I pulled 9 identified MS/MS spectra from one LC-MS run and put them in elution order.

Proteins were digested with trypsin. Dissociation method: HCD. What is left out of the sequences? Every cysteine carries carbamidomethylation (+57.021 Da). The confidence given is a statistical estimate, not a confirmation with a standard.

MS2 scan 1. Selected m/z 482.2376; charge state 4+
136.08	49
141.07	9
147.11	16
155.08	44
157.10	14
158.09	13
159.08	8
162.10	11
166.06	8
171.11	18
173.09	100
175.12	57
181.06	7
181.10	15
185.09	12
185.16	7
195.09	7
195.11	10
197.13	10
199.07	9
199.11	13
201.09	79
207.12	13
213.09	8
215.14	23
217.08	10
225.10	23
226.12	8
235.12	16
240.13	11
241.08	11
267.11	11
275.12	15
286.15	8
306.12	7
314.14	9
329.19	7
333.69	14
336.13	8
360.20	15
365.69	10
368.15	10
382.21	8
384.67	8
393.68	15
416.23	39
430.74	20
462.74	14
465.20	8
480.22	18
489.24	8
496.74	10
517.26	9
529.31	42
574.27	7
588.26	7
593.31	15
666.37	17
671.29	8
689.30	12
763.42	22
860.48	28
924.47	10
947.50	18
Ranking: {"AELPTEHHSPPHLSAM[Oxidation]R": "90%"}
Elemental formula: C82H128N26O26S
Annotation: y1 at 175.12, y4 at 480.22, y5 at 593.31, y6^2 at 365.69, y8 at 924.47, y8^2 at 462.74, b2 at 201.09, y1-NH3 at 158.09, y3-CH4SO at 329.19, y4-CH4SO at 416.23, y5-CH4SO at 529.31, y6-CH4SO at 666.37, y6-CH4SO^2 at 333.69, y7-CH4SO at 763.42, y8-CH4SO at 860.48, y8-CH4SO^2 at 430.74, y9-CH4SO at 947.50, a2 at 173.09, internal-TEH at 368.15, internal-PTEHHS at 689.30

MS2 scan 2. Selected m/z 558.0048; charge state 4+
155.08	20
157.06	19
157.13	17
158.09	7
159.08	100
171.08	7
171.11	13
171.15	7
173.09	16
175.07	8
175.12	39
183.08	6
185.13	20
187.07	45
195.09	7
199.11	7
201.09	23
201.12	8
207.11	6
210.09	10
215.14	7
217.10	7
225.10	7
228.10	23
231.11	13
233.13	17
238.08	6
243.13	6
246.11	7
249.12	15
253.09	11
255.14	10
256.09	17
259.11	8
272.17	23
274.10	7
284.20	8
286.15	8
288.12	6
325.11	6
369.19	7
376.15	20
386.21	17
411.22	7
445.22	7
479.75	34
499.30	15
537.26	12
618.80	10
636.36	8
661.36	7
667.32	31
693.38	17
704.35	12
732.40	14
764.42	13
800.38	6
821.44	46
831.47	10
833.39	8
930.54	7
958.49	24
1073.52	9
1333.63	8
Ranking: {"DASSAEFSTPYDHGAGHINPR": "99%"}
Elemental formula: C95H137N29O34
Annotation: y1 at 175.12, y2 at 272.17, y3 at 386.21, y4 at 499.30, y5 at 636.36, y6 at 693.38, y7 at 764.42, y8 at 821.44, y8^2 at 411.22, y9 at 958.49, y9^2 at 479.75, y10 at 1073.52, y10^2 at 537.26, y11^2 at 618.80, y12 at 1333.63, y12^2 at 667.32, y12^3 at 445.22, b2 at 187.07, b3 at 274.10, y1-NH3 at 158.09, y2-NH3 at 255.14, y3-NH3 at 369.19, b3-H2O at 256.09, a2 at 159.08, a3 at 246.11, internal-SS-H2O at 157.06, internal-TP-CO at 171.11, internal-AE-CO at 173.09, internal-SS at 175.07, internal-AE-H2O at 183.08, internal-HG at 195.09, internal-TP at 199.11, internal-AE at 201.09, internal-DH-CO at 225.10, internal-DH at 253.09, internal-SAE at 288.12, internal-PYD at 376.15

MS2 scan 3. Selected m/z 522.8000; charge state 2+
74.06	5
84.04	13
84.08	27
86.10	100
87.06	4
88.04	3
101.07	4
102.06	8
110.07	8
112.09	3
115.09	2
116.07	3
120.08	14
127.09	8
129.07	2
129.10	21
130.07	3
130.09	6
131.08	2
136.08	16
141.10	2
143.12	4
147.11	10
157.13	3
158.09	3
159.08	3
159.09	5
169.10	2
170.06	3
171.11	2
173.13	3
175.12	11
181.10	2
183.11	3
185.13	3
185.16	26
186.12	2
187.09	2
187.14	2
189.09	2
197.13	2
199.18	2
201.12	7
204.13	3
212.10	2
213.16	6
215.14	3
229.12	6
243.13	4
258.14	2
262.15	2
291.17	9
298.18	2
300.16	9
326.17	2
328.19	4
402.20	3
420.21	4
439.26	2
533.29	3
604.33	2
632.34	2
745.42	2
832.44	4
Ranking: {"LVDLALESGK": "99%"}
Elemental formula: C46H81N11O16
Annotation: y1 at 147.11, y2 at 204.13, y3 at 291.17, y4 at 420.21, y5 at 533.29, y6 at 604.33, y8 at 832.44, b2 at 213.16, b3 at 328.19, y1-H2O at 129.10, y1-NH3 at 130.09, y2-H2O at 186.12, y4-H2O at 402.20, y5-H2O^2 at 258.14, a2 at 185.16, internal-LA-CO at 157.13, internal-LA at 185.13, internal-DL-CO at 201.12, internal-LE-CO at 215.14, internal-DL at 229.12, internal-LE at 243.13, internal-DLA at 300.16, immonium E-H2O at 84.04, immonium K-NH3 at 84.08, immonium L/I at 86.10, immonium D at 88.04, immonium E at 102.06

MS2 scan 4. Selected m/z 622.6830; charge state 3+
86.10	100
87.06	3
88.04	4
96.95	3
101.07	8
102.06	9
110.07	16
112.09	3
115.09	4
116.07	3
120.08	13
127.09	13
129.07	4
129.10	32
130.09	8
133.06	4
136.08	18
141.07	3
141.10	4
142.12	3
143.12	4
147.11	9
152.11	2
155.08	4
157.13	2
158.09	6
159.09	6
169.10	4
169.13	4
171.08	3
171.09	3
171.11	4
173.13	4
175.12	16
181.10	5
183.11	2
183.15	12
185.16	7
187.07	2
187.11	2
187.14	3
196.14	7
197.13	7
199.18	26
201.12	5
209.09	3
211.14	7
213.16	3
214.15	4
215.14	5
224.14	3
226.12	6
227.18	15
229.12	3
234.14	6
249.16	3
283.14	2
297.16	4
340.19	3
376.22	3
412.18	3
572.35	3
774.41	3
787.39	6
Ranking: {"LLLTPLEGNKPAQDAASK": "90%"}
Elemental formula: C82H140N22O27
Annotation: y1 at 147.11, y2 at 234.14, y4 at 376.22, y8 at 787.39, b2 at 227.18, y1-H2O at 129.10, y1-NH3 at 130.09, a2 at 199.18, internal-PAQ at 297.16, internal-PLE at 340.19, internal-PAQD at 412.18, immonium L/I at 86.10, immonium N at 87.06, immonium D at 88.04, immonium Q at 101.07, immonium E at 102.06

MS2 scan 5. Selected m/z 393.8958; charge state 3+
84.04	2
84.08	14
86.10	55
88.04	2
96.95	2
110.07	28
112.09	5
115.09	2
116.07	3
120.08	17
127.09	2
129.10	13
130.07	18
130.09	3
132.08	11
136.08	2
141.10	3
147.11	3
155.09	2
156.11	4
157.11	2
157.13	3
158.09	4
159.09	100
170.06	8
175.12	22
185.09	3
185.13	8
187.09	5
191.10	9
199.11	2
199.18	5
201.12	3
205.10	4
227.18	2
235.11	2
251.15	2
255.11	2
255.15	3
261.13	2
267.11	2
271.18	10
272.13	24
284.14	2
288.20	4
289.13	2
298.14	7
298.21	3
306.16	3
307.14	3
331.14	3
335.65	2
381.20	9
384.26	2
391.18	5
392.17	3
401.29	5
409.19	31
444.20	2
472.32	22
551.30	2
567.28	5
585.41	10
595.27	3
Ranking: {"RDHWLALIR": "99%"}
Elemental formula: C54H86N18O12
Annotation: y1 at 175.12, y2 at 288.20, y3 at 401.29, y4 at 472.32, y5 at 585.41, b2 at 272.13, b3 at 409.19, b3^2 at 205.10, b4 at 595.27, b4^2 at 298.14, y1-H2O at 157.11, y1-NH3 at 158.09, y2-NH3 at 271.18, y3-NH3 at 384.26, b2-NH3 at 255.11, b3-H2O at 391.18, b3-NH3 at 392.17, b4-H2O^2 at 289.13, a3 at 381.20, a4 at 567.28, internal-LA-CO at 157.13, internal-LA at 185.13, internal-LI-CO at 199.18, internal-LI at 227.18, internal-LAL at 298.21, immonium L/I at 86.10, immonium D at 88.04, immonium H at 110.07, immonium R-NH3 at 112.09, immonium W at 159.09

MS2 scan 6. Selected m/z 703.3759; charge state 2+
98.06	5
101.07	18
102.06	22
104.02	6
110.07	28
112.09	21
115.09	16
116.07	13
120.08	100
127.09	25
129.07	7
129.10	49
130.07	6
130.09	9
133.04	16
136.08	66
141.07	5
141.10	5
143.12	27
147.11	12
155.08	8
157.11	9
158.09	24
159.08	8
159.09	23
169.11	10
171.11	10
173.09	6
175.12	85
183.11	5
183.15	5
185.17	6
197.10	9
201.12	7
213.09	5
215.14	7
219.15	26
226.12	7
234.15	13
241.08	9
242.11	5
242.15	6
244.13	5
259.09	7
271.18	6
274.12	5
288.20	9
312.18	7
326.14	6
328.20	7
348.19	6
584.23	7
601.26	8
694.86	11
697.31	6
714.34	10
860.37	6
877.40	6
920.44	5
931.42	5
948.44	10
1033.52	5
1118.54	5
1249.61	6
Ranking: {"RGEEELYALGIR": "99%"}
Elemental formula: C61H100N18O20
Annotation: y1 at 175.12, y2 at 288.20, b5 at 601.26, b6 at 714.34, b7 at 877.40, b8 at 948.44, b10 at 1118.54, y1-H2O at 157.11, y1-NH3 at 158.09, y2-NH3 at 271.18, y3-NH3 at 328.20, b2-NH3 at 197.10, b3-NH3 at 326.14, b5-NH3 at 584.23, b6-NH3 at 697.31, b7-NH3 at 860.37, b8-NH3 at 931.42, a8 at 920.44, precursor-NH3^2 at 694.86, internal-ALG at 242.15, internal-LYA at 348.19, immonium E at 102.06, immonium R-NH3 at 112.09, immonium Y at 136.08

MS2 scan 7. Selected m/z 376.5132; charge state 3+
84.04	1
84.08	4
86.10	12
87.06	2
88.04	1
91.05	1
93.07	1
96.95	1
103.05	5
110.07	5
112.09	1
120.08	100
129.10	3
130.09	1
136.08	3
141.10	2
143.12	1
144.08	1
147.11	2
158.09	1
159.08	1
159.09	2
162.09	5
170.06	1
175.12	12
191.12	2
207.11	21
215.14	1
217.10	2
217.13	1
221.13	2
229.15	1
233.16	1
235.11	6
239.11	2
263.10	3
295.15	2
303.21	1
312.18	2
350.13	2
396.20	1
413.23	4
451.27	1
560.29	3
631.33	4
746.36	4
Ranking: {"FSFDAFTHR": "99%"}
Elemental formula: C53H70N14O14
Annotation: y1 at 175.12, y2 at 312.18, y3 at 413.23, y4 at 560.29, y5 at 631.33, y6 at 746.36, b2 at 235.11, y1-NH3 at 158.09, y2-NH3 at 295.15, y3-NH3 at 396.20, b2-H2O at 217.10, internal-TH at 239.11, internal-FD at 263.10, internal-SFD at 350.13, immonium D at 88.04, immonium H at 110.07, immonium R-NH3 at 112.09, immonium F at 120.08

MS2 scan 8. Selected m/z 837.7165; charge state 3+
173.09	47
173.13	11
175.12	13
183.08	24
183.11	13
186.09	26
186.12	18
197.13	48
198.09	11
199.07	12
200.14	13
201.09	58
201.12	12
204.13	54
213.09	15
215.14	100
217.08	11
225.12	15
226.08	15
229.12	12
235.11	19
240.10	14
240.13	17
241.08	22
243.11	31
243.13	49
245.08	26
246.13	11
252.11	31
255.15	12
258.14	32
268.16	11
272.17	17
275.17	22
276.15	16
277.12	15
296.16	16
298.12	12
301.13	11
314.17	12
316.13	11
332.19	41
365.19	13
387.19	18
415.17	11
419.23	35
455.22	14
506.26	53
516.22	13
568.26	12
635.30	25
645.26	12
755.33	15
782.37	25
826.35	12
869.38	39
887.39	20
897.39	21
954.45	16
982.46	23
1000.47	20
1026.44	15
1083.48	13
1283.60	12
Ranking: {"EALEWLDENQTVEKEEYEEK": "90%"}
Elemental formula: C109H163N25O43
Annotation: y2 at 276.15, y4 at 568.26, y6 at 826.35, y7 at 954.45, y8 at 1083.48, y10 at 1283.60, b2 at 201.09, b3 at 314.17, y2-H2O at 258.14, y3-H2O at 387.19, b2-H2O at 183.08, b3-H2O at 296.16, a2 at 173.09
Probable co-eluting peptide: EIETYHNLLEGGQEDFESSGAGK, charge 3, m/z 837.38; its peaks: y2 at 204.13, b2 at 243.13, y3 at 275.17, y4 at 332.19, y5 at 419.23, y6 at 506.26, y7 at 635.30, y8 at 782.37, b7 at 887.39, y9 at 897.39, b8 at 1000.47, y10 at 1026.44

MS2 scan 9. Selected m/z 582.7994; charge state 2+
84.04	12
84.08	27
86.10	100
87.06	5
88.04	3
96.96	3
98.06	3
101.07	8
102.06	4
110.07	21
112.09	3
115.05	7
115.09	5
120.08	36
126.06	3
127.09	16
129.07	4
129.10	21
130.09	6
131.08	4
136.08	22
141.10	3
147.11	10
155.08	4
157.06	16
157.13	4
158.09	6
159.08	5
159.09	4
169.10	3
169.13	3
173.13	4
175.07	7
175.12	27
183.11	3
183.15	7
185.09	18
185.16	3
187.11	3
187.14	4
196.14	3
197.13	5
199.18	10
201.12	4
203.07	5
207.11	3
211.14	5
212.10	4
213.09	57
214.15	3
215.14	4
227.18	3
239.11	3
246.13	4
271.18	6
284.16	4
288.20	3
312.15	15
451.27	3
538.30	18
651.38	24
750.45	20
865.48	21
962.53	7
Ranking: {"SDPDVLSYLR": "99%"}
Elemental formula: C51H81N13O18
Annotation: y1 at 175.12, y2 at 288.20, y3 at 451.27, y4 at 538.30, y5 at 651.38, y6 at 750.45, y7 at 865.48, y8 at 962.53, b2 at 203.07, y1-NH3 at 158.09, y2-NH3 at 271.18, a2 at 175.07, internal-PDV at 312.15, immonium L/I at 86.10, immonium D at 88.04, immonium R-NH3 at 112.09, immonium Y at 136.08